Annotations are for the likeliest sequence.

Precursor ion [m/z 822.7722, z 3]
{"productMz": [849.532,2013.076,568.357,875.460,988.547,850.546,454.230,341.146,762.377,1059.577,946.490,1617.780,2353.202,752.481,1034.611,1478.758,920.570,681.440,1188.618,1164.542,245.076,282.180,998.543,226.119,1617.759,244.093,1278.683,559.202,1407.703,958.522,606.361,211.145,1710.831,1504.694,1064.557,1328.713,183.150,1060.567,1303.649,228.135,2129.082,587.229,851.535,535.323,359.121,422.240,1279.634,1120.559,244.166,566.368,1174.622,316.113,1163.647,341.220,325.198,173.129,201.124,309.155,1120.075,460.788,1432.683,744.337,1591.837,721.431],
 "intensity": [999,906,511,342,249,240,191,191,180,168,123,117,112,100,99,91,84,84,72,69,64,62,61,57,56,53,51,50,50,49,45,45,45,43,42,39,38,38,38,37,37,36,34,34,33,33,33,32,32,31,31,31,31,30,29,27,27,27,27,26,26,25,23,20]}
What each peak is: 244.166 -> y2 +PK, 568.357 -> y5 +PAR, 681.440 -> y6 +L, 341.220 -> y6++, 752.481 -> y7 +A, 849.532 -> y8 +P, 920.570 -> y9 +A, 460.788 -> y9++, 1034.611 -> y10 +N, 1163.647 -> y11 +E, 1278.683 -> y12 +D, 1407.703 -> y13 +E, 1478.758 -> y14 +A, 1591.837 -> y15 +L, 958.522 -> y18++ +PNL, 2013.076 -> y19 +P, 1064.557 -> y20++ +D, 2353.202 -> y22 +PQ, 211.145 -> b2 +LP, 454.230 -> b4 +QD, 762.377 -> b7 +PPN, 875.460 -> b8 +L, 988.547 -> b9 +L, 1059.577 -> b10 +A, 1188.618 -> b11 +E, 1303.649 -> b12 +D, 1432.683 -> b13 +E, 1617.780 -> b15 +NA, 998.543 -> y19-NH3++, 1120.075 -> y21-NH3++, 183.150 -> a2, 226.119 -> internal PQ, 228.135 -> internal NL, 244.093 -> internal QD, 245.076 -> internal ED, 282.180 -> internal PAL, 309.155 -> internal PPN, 316.113 -> internal AED, 325.198 -> internal PAR, 341.146 -> internal PQD, 359.121 -> internal DEN, 422.240 -> internal PPNL, 535.323 -> internal PPNLL, 606.361 -> internal PPNLLA
Suggested sequence: LPQDPPNLLAEDENAPALPARPK - 0.99
Formula: C109H176N30O35
Explained intensity: 84%
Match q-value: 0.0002
Taxon: Sordaria macrospora
Neutral mass: 2465.295 Da
Order taken from the database: P6-N7, P19-R21, P22-K23

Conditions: This one is from Sordaria macrospora. The sample: material: mycelium; medium: biomalt maize medium (BMM), liquid; time: 3 days growth; extract: anti-TagRFP-T pulldown, in-gel tryptic digest. Proteins were digested with trypsin. Data were collected on Q Exactive HF. Where isotope peaks gave a fragment's charge, it was converted to its singly charged m/z.